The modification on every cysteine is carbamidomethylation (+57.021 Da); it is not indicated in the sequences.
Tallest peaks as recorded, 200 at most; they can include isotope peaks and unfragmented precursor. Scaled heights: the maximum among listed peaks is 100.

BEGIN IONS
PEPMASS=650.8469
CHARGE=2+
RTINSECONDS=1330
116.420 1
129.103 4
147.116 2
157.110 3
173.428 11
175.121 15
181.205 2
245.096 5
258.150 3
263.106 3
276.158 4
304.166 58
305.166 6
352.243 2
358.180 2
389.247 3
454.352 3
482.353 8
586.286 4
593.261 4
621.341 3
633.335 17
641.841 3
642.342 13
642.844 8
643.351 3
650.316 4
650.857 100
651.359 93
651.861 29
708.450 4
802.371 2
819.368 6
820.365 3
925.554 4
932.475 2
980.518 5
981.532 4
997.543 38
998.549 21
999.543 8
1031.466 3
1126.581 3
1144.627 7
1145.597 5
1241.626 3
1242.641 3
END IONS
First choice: RIVLPESSDER, 0.90
Modifications: none
Formula: C54H93N17O20
Monoisotopic mass: 1299.6783 Da
Backbone bonds with an ion: 4 of 10
From protein: Phosphate acetyltransferase (pta, D5RD20)
Location: 17-27
Taxon: Fusobacterium nucleatum
Observed mass: 1299.679 Da
Residues the ladder does not order: R1-L4, P5-E6, S7-D9
Identified fragments: [(175.121, "y1"), (304.166, "y2"), (593.261, "y5"), (482.353, "b4"), (708.450, "b6"), (997.543, "b9"), (1126.581, "b10"), (157.110, "y1-H2O"), (352.243, "b3-NH3"), (980.518, "b9-NH3"), (454.352, "a4"), (642.342, "p-NH3^2"), (650.857, "p^2"), (642.844, "p-NH3^2 M+1"), (643.351, "p-NH3^2 M+2"), (651.359, "p^2 M+1"), (651.861, "p^2 M+2"), (998.549, "b9 M+1")]

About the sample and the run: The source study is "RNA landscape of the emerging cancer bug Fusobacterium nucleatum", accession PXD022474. The sample was obtained from Fusobacterium nucleatum subsp. nucleatum ATCC 23726. The enzyme used for digestion was trypsin. Fragmentation by HCD; spectra measured on Orbitrap Fusion.